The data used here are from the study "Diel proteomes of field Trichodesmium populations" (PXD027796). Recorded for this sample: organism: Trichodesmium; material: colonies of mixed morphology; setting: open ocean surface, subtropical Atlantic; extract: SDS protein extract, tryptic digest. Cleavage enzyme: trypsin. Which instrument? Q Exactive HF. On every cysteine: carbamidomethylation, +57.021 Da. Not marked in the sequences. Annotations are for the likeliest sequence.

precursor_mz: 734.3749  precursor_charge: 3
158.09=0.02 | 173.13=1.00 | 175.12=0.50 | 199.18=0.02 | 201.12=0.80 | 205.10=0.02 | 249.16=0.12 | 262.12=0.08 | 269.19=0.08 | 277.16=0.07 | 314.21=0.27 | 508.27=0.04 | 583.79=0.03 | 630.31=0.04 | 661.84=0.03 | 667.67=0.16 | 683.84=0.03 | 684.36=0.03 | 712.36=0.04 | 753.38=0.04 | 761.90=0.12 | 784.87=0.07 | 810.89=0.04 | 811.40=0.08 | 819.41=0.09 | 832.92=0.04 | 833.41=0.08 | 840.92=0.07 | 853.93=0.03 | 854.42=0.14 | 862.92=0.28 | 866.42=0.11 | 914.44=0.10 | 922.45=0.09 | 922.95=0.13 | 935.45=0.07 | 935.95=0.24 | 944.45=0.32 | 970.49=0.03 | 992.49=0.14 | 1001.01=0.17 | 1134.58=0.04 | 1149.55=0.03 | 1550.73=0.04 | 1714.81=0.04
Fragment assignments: 175.12 = y1, 583.79 = y10++, 661.84 = y11++, 712.36 = y12++, 761.90 = y13++, 819.41 = y14++, 862.92 = y15++, 944.45 = y16++, 1001.01 = y17++, 667.67 = y17+++, 201.12 = b2, 314.21 = b3, 158.09 = y1-NH3, 1149.55 = y10-NH3, 753.38 = y13-NH3++, 810.89 = y14-NH3++, 853.93 = y15-H2O++, 854.42 = y15-NH3++, 935.45 = y16-H2O++, 935.95 = y16-NH3++, 992.49 = y17-NH3++, 173.13 = a2
Possible sequences:
- SLLYSDVTRPGGNMYTTR(me)R, 65%